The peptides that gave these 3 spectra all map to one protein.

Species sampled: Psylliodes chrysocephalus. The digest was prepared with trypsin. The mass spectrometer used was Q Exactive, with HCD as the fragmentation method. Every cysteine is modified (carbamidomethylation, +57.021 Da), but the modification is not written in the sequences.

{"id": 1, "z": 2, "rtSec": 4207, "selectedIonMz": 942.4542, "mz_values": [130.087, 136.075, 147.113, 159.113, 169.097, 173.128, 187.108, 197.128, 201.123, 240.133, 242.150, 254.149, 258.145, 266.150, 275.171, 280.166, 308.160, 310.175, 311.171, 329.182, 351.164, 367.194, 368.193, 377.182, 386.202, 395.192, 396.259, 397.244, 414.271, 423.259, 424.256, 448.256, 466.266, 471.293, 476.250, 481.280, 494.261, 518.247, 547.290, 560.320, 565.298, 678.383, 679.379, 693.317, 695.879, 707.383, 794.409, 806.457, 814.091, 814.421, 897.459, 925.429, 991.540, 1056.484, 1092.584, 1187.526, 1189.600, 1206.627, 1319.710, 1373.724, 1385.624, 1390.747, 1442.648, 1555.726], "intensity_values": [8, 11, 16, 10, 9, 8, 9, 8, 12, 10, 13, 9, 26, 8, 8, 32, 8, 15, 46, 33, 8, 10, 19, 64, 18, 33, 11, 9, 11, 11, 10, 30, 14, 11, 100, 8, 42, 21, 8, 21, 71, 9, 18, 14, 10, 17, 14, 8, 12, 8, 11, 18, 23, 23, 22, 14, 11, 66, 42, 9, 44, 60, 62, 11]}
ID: AGISLGPTMMMDIYQQK [0.99]
Ions assigned:
mz,ion
130.087,y1-NH3
136.075,imm. Y
147.113,y1
242.150,b3
258.145,y2-NH3
275.171,y2
311.171,b4-H2O
329.182,b4
386.202,y3-NH3
424.256,b5-H2O
481.280,b6-H2O
679.379,y5
693.317,y11^2
794.409,y6
1056.484,y8
1187.526,y9
1385.624,y11
1442.648,y12
1555.726,y13

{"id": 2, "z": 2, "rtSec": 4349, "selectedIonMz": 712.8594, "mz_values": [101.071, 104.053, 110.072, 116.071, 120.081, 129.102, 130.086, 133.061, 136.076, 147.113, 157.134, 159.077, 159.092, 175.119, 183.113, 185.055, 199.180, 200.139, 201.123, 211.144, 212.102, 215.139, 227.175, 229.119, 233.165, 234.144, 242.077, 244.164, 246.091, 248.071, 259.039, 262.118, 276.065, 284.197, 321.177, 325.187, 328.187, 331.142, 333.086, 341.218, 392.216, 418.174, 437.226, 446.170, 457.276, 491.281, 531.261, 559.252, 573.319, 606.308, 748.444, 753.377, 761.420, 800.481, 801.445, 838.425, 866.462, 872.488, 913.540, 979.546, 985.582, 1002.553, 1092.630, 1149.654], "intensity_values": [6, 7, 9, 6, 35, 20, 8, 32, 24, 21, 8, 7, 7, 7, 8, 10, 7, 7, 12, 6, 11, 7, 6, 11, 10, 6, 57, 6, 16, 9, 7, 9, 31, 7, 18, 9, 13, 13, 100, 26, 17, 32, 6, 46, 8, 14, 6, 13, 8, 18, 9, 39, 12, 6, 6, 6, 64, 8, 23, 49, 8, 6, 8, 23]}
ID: DCGLILFDVASSK [0.99]
Ions assigned:
mz,ion
120.081,imm. F
129.102,y1-H2O
130.086,y1-NH3
147.113,y1
159.077,internal AS
199.180,internal LI-CO
227.175,internal LI
234.144,y2
248.071,a2
276.065,b2
284.197,internal GLI
321.177,y3
331.142,internal CGL
333.086,b3
392.216,y4
418.174,a4
446.170,b4
491.281,y5
531.261,a5
559.252,b5
606.308,y6
753.377,y7
866.462,y8
979.546,y9
1092.630,y10
1149.654,y11

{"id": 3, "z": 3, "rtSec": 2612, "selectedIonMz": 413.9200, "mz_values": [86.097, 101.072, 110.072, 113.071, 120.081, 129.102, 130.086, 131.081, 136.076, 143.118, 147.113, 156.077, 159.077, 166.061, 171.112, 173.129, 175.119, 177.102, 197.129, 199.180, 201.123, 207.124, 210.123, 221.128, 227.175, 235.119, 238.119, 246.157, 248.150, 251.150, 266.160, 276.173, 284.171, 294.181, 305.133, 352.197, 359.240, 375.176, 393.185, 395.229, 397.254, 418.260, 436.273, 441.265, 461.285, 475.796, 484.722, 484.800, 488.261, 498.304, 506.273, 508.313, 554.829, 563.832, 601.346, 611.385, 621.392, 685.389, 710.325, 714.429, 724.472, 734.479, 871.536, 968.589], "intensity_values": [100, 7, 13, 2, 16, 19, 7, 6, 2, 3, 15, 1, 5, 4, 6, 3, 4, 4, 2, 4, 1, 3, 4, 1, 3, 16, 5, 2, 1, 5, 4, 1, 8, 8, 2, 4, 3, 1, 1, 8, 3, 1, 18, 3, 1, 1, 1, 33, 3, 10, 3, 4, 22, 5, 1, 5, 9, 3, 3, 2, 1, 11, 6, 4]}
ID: IGTPHLLITFK [0.99]
Ions assigned:
mz,ion
86.097,imm. L/I
110.072,imm. H
120.081,imm. F
129.102,y1-H2O
130.086,y1-NH3
131.081,internal GT-CO
143.118,a2
147.113,y1
159.077,internal GT
171.112,b2
199.180,internal LL-CO
207.124,internal PH-CO
227.175,internal LL
235.119,internal PH
251.150,internal HL
294.181,y2
393.185,internal GTPH
395.229,y3
436.273,y7^2
461.285,internal PHLL
475.796,y8-H2O^2
484.800,y8^2
488.261,b5-H2O
506.273,b5
508.313,y4
554.829,y10-H2O^2
563.832,y10^2
601.346,b6-H2O
621.392,y5
714.429,b7-H2O
734.479,y6
871.536,y7
968.589,y8
Looks chimeric with: IKLDQSLQIITLHK, charge 4, m/z 413.25; its peaks: y2 284.171, y3 397.254, y4 498.304, y5 611.385, b6 685.389, y6 724.472

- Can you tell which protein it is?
  Ku domain-containing protein (PSYICH_LOCUS2976, A0A9P0G8Q2).

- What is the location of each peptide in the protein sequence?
  DCGLILFDVASSK (8-20), IGTPHLLITFK (204-214), AGISLGPTMMMDIYQQK (427-443).

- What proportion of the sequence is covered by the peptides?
  Sequence coverage is 8% (41 of 495 residues).